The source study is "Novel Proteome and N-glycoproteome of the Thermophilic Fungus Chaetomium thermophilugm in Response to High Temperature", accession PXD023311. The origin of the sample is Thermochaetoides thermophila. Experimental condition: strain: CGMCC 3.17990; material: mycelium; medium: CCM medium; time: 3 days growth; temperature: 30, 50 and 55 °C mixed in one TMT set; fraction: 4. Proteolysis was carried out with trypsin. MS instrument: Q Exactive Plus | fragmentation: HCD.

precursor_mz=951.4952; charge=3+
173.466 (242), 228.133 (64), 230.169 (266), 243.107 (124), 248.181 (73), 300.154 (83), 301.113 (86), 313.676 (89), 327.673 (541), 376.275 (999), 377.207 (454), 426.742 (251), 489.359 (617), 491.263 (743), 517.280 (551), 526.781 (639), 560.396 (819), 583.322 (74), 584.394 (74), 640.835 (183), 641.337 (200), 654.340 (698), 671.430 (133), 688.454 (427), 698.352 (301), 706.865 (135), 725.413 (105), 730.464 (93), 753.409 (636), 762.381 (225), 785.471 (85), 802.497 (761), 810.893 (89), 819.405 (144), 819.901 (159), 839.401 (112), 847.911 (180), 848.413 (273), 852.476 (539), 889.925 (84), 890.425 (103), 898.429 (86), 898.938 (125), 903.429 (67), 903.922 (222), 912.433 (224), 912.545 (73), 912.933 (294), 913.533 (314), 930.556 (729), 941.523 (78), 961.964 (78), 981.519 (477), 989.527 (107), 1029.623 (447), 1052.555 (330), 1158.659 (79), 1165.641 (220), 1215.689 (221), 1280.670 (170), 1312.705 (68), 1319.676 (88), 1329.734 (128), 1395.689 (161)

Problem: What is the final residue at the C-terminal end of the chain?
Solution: Lysine [K].

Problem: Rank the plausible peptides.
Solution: [+229.1629]-TADHVVEALDDQNGEVQNQAIK[+229.1629]
Confidence in the match: very high, 99%

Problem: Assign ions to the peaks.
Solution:
228.133	int. VQ
230.169	whole tag
243.107	int. QN
300.154	int. VEA
301.113	int. NGE
327.673	b4++
376.275	y1
377.207	b5++
426.742	b6++
489.359	y2
491.263	b7++
517.280	b3
526.781	b8++
560.396	y3
583.322	b9++
640.835	b10++
641.337	b10++ isotope
654.340	b4
671.430	y4-NH3
688.454	y4
698.352	b11++
725.413	a5
753.409	b5
762.381	b12++
785.471	y5-NH3
802.497	y5
810.893	b13-NH3++
819.405	b13++
819.901	b13++ isotope
839.401	b14-NH3++
847.911	b14++
848.413	b14++ isotope
852.476	b6
903.429	b15-H2O++
903.922	b15-NH3++
912.433	b15++
912.933	b15++ isotope
913.533	y6-NH3
930.556	y6
961.964	b16++
981.519	b7
1029.623	y7
1052.555	b8
1158.659	y8
1165.641	b9
1215.689	y9
1280.670	b10
1312.705	y10-NH3
1329.734	y10
1395.689	b11
Probable second peptide in the scan: [+229.1629]-VGVVTSGC[+57.0215]PSPSLGK[+229.1629] [z=2] - b4 584.394, y5 730.464, b8 989.527, y11 1319.676